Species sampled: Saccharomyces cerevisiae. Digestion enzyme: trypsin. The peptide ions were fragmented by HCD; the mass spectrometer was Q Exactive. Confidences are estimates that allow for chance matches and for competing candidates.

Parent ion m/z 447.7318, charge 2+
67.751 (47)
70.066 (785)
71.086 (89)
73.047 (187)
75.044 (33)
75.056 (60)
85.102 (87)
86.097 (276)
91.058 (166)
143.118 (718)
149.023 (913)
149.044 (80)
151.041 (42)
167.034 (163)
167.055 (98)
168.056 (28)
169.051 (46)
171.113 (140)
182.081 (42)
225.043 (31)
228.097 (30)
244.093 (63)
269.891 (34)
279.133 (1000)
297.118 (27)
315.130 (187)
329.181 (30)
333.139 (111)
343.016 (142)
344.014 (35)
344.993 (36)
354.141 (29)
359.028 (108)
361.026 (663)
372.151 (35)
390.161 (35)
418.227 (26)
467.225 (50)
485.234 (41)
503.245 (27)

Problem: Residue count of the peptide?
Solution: The peptide is 9 residues long.

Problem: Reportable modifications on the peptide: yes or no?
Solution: None.

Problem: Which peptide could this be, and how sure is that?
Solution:
* GISSSAIPY (98%)

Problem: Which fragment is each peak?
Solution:
182.081 y1 +Y
279.133 y2 +P
171.113 b2 +GI
503.245 b6
485.234 b6-18
143.118 a2
333.139 internal SSSA
70.066 imm. P
86.097 imm. L/I

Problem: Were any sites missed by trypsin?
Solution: It has none.

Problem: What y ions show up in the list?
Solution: y1 and y2.